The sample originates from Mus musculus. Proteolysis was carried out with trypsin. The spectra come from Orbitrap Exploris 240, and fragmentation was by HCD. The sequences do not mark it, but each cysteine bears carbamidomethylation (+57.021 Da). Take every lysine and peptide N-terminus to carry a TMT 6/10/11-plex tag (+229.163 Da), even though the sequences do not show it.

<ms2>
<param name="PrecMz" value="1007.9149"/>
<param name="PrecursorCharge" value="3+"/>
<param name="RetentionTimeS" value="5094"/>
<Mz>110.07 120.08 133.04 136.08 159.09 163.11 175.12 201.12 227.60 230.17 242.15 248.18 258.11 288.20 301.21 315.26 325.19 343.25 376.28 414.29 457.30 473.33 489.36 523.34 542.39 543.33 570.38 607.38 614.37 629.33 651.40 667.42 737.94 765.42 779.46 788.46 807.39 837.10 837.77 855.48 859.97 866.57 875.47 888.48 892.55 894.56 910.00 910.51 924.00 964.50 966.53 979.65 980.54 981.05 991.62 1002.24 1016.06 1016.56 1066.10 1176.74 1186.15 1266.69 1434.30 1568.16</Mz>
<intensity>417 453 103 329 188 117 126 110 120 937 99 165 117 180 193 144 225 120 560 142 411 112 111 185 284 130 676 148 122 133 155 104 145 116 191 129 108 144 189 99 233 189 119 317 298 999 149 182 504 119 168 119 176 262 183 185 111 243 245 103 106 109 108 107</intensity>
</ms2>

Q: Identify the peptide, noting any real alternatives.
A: AIEALKEFNEDGALAVLQQFK - very high, 99%

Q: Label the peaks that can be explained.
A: intact tag 230.17, y1 376.28, b13 2+ 924.00, imm F 120.08, b12 2+ 888.48, y5 892.55, int(ALK) 542.39, b14 2+ 13C 981.05, b15 2+ 13C 1016.56, b11 2+ 859.97, b1 301.21, y4 779.46, p-NH3 3+ 1002.24, y2 523.34, y6 991.62, b14 2+ 980.54, y3 651.40, b7 2+ 607.38, b9 2+ 737.94, b2 414.29, b3 543.33, b4 614.37, b15 2+ 1016.06, int(GAL) 242.15

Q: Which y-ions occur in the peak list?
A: y1, y2, y3, y4, y5 and y6.

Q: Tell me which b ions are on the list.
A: b1, b2, b3, b4, b7, b9, b11, b12, b13, b14 and b15.